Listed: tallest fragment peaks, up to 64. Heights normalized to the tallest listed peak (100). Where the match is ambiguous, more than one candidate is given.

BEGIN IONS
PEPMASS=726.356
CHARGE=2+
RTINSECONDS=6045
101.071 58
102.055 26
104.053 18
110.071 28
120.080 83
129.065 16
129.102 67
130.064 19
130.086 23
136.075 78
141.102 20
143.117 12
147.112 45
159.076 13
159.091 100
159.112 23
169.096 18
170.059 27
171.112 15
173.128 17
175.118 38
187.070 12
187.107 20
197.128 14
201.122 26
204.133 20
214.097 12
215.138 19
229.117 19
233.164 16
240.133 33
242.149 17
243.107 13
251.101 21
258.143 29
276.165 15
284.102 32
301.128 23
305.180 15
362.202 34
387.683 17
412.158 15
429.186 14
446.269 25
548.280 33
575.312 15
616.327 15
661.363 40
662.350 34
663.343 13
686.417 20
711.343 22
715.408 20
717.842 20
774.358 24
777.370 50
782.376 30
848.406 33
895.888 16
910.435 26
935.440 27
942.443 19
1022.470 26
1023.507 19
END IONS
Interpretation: WNQLQAYWGTGK (prob. 0.99)
Modified residues: none
Explained intensity: 40%
Bond coverage: 10 of 11
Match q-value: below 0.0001
Protein match: 54 kDa nucleoporin (NUP54, A0A671VBZ0)
Location: 260-271
Measured neutral mass: 1450.697 Da
Order not fixed by the main ion series: W1-N2
Peak assignments:
ion	m/z
y1 +K	147.112
y2 +G	204.133
y3 +T	305.180
y4 +G	362.202
y5 +W	548.280
y6 +Y	711.343
y7 +A	782.376
y8 +Q	910.435
b2 +WN	301.128
b3 +Q	429.186
y1-H2O	129.102
y1-NH3	130.086
y2-NH3	187.107
b2-NH3	284.102
b3-NH3	412.158
precursor-NH3++	717.842
immonium Q	101.071
immonium Y	136.075
immonium W	159.091

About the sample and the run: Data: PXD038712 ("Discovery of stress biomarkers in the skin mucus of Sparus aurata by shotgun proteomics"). The sample was taken from Sparus aurata. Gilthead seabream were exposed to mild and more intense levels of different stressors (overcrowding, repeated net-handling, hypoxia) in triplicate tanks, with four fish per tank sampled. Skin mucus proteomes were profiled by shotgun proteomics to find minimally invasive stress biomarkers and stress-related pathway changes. Protease used: trypsin. Measured on Q Exactive.